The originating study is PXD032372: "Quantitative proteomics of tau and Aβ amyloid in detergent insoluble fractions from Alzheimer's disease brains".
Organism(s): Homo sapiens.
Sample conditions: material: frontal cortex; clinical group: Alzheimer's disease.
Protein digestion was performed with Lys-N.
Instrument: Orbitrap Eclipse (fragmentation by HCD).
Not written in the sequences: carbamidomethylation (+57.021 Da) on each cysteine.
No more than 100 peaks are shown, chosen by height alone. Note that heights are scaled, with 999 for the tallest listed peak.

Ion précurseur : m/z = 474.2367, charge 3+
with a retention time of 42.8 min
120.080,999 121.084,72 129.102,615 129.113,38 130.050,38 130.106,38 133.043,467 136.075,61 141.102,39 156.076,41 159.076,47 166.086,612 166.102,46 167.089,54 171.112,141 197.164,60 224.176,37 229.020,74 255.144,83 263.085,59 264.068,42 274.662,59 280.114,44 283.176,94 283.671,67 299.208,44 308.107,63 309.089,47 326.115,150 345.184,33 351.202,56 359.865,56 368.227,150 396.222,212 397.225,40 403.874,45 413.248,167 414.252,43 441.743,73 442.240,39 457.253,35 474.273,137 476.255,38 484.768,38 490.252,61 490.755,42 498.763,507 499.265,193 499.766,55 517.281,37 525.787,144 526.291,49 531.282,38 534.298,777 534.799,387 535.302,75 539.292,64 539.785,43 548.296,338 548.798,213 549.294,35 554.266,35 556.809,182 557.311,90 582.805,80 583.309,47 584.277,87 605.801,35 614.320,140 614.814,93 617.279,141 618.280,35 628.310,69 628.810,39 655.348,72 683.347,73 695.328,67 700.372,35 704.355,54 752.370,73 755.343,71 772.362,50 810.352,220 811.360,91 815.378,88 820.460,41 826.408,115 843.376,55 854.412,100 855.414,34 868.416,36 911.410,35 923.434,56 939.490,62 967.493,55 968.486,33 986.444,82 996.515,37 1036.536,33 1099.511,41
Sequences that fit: {"KLGNPTDRNVCF": "99%"}
Error: -3.2 ppm
Matched intensity: 48%
Bonds covered: 9 of 11
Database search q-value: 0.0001
From protein: Vesicle-associated membrane protein-associated protein B/C (VAPB, O95292)
Protein positions: 31-42
Protein's organism: Homo sapiens
Measured neutral mass: 1419.688 Da
Stretches of unproven order: K1-G3
Explained peaks:
  120.080 immonium F
  121.084 immonium F 13C
  129.113 immonium R
  133.043 immonium C(cam)
  141.102 b3-18(2+)
  166.086 y1
  167.089 y1 13C
  224.176 b2-18
  299.208 b3
  308.107 y2-18
  326.115 y2
  396.222 b4-17
  397.225 b4-17 13C
  413.248 b4
  414.252 b4 13C
  441.743 b8(2+)
  490.252 b9-17(2+)
  490.755 b9-17(2+) 13C
  498.763 b9(2+)
  499.265 b9(2+) 13C
  499.766 b9(2+) 13C2
  539.292 b10-18(2+)
  539.785 b10-17(2+)
  548.296 b10(2+)
  548.798 b10(2+) 13C
  584.277 internal PTDRN
  628.310 b11(2+)
  628.810 b11(2+) 13C
  683.347 internal PTDRNV
  695.328 y5
  810.352 y6
  811.360 y6 13C
  911.410 y7
  996.515 b9